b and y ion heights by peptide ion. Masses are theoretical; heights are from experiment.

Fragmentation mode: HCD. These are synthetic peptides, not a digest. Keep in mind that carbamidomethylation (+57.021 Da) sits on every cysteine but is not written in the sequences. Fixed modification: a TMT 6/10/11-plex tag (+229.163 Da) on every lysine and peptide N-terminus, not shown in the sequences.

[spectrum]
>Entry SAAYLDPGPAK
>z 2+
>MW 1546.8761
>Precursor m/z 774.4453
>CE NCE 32
#1 317.202: 5 [b1]
#2 349.724: 1 [y5(2+)]
#3 376.276: 9 [y1]
#4 388.239: 7 [b2]
#5 459.276: 14 [b3]
#6 544.366: 8 [y3]
#7 601.387: 5 [y4]
#8 622.340: 15 [b4]
#9 698.440: 100 [y5]
#10 735.424: 10 [b5]
#11 813.467: 6 [y6]
#12 850.451: 71 [b6]
#13 926.551: 4 [y7]
#14 1004.525: 3 [b8]
#15 1089.614: 3 [y8]
#16 1160.651: 2 [y9]
#17 1231.688: 1 [y10]

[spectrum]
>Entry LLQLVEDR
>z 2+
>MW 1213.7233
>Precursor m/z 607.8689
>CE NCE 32
#1 175.119: 100 [y1]
#2 290.146: 77 [y2]
#3 343.254: 33 [b1]
#4 419.188: 4 [y3]
#5 456.338: 21 [b2]
#6 518.257: 5 [y4]
#7 584.397: 32 [b3]
#8 631.341: 8 [y5]
#9 697.481: 38 [b4]
#10 759.400: 15 [y6]
#11 796.549: 32 [b5]
#12 872.484: 31 [y7]
#13 925.592: 48 [b6]
#14 1040.619: 54 [b7]

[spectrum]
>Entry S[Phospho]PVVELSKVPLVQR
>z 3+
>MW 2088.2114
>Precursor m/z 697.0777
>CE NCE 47
#1 175.119: 100 [y1]
#2 303.178: 15 [y2]
#3 306.695: 1 [y5(2+)]
#4 397.169: 52 [b1]
#5 402.246: 11 [y3]
#6 515.330: 5 [y4]
#7 534.858: 3 [y7(2+)]
#8 578.374: 9 [y8(2+)]
#9 593.290: 12 [b3]
#10 612.383: 80 [y5]
#11 634.916: 13 [y9(2+)]
#12 689.891: 4 [b8(2+)]
#13 692.358: 5 [b4]
#14 699.438: 19 [y10(2+)]
#15 711.451: 18 [y6]
#16 748.972: 11 [y11(2+)]
#17 798.506: 2 [y12(2+)]
#18 821.401: 5 [b5]
#19 847.032: 9 [y13(2+)]
#20 1068.709: 4 [y7]
#21 1155.741: 10 [y8]
#22 1268.825: 6 [y9]
#23 1397.868: 4 [y10]
#24 1496.936: 4 [y11]

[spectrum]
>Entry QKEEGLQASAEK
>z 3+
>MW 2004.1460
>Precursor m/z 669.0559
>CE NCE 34
#1 376.276: 22 [y1]
#2 422.768: 11 [b3(2+)]
#3 487.290: 33 [b4(2+)]
#4 505.318: 22 [y2]
#5 515.800: 22 [b5(2+)]
#6 572.342: 44 [b6(2+)]
#7 576.355: 22 [y3]
#8 636.372: 100 [b7(2+)]
#9 671.890: 56 [b8(2+)]
#10 715.406: 22 [b9(2+)]
#11 734.425: 44 [y5]
#12 815.446: 11 [b11(2+)]
#13 824.470: 11 [y11(2+)]
#14 862.483: 11 [y6]

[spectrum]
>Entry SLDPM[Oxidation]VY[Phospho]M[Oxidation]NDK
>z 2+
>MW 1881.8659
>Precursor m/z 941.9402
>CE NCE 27
#1 317.202: 4 [b1]
#2 376.276: 21 [y1]
#3 430.286: 6 [b2]
#4 491.303: 1 [y2]
#5 545.313: 100 [b3]
#6 605.346: 1 [y3]
#7 669.787: 2 [y8(2+)]
#8 752.381: 1 [y4]
#9 789.401: 1 [b5]
#10 995.411: 1 [y5]
#11 1338.567: 19 [y8]
#12 1453.594: 1 [y9]
#13 1507.605: 2 [b10]

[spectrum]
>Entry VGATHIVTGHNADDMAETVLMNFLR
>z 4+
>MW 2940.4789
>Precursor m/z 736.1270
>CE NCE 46
#1 175.119: 56 [y1]
#2 288.203: 9 [y2]
#3 329.239: 16 [b1]
#4 348.206: 86 [b5(2+)]
#5 386.260: 12 [b2]
#6 401.566: 6 [b10(3+)]
#7 404.748: 31 [b6(2+)]
#8 435.271: 11 [y3]
#9 439.581: 8 [b11(3+)]
#10 454.282: 10 [b7(2+)]
#11 457.297: 32 [b3]
#12 463.260: 8 [b12(3+)]
#13 504.806: 6 [b8(2+)]
#14 533.316: 14 [b9(2+)]
#15 539.944: 20 [b14(3+)]
#16 549.314: 23 [y4]
#17 558.345: 100 [b4]
#18 601.846: 14 [b10(2+)]
#19 658.867: 19 [b11(2+)]
#20 680.355: 47 [y5]
#21 694.386: 12 [b12(2+)]
#22 695.404: 77 [b5]
#23 751.899: 12 [b13(2+)]
#24 793.439: 57 [y6]
#25 808.488: 36 [b6]
#26 809.413: 47 [b14(2+)]
#27 874.933: 6 [b15(2+)]
#28 892.507: 19 [y7]
#29 907.556: 27 [b7]
#30 910.452: 4 [b16(2+)]
#31 993.555: 17 [y8]
#32 1008.604: 8 [b8]
#33 1065.625: 12 [b9]
#34 1122.598: 7 [y9]

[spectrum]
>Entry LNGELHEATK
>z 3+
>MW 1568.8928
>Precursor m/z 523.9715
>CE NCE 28
#1 376.276: 14 [y1]
#2 407.735: 43 [y5(2+)]
#3 447.256: 79 [b6(2+)]
#4 464.277: 29 [y6(2+)]
#5 477.323: 43 [y2]
#6 511.777: 100 [b7(2+)]
#7 547.296: 36 [b8(2+)]
#8 548.361: 79 [y3]
#9 643.361: 43 [b4]
#10 677.403: 57 [y4]
#11 756.445: 50 [b5]